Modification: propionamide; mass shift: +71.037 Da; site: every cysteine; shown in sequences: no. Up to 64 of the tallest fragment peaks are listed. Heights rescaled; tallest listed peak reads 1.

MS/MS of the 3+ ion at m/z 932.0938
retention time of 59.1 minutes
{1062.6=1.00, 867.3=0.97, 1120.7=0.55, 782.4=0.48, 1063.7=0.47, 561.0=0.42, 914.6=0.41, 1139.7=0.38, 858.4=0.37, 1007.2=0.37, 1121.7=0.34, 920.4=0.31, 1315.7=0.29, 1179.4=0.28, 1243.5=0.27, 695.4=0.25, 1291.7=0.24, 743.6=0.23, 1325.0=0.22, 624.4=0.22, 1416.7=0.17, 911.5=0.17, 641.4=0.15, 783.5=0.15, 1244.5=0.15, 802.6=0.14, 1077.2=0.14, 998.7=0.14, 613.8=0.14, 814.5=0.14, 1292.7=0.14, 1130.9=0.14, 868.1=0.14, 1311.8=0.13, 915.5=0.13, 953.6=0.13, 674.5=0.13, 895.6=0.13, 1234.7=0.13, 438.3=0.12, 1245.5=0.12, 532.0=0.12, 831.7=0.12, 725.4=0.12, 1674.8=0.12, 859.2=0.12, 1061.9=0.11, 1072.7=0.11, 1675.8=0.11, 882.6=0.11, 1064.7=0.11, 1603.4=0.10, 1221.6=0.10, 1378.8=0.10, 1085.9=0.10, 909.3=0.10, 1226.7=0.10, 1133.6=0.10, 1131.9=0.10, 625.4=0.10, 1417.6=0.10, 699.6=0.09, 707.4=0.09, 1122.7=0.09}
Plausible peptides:
1) MSTYM[+15.9949]LAEETAATSGNPQLSAWQYK, 50%
2) M[+15.9949]STYMLAEETAATSGNPQLSAWQYK, 50%
Same sequence; the site is what is uncertain.
Marked peaks (top candidate): {"438.3": "y3", "624.4": "y4", "695.4": "y5", "782.4": "y6", "895.6": "y7", "1120.7": "y9", "561.0": "y9^2", "1234.7": "y10", "1291.7": "y11", "1378.8": "y12", "814.5": "b7", "1072.7": "b9", "1315.7": "b12", "1416.7": "b13", "1674.8": "b16", "1007.2": "b19^2", "1179.4": "b22^2", "1243.5": "b23^2", "1325.0": "b24^2", "802.6": "y15-H2O^2", "725.4": "b6-H2O", "1226.7": "b11-H2O", "1077.2": "b21-H2O^2", "743.6": "b14-H2O^2 or b6", "625.4": "y4 iso1", "783.5": "y6 iso1", "1121.7": "y9 iso1", "1292.7": "y11 iso1", "1417.6": "b13 iso1", "1675.8": "b16 iso1"}

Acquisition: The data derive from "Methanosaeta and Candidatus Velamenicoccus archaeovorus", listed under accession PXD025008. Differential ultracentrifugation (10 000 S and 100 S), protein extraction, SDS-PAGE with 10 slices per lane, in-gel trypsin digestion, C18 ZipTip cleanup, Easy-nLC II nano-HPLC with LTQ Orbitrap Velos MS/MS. Recorded for this sample: run type: fraction series; organism: Methanosaeta and Candidatus Velamenicoccus archaeovorus (enrichment culture); material: cells; medium: methanogenic medium with limonene as carbon source; extract: 10 000 S pellet (10kS cells); fraction: gel slice 02. Digestion protease: trypsin. Run on LTQ Orbitrap Velos, fragmented with CID. MS2 resolution: low (0.5 m/z tolerance).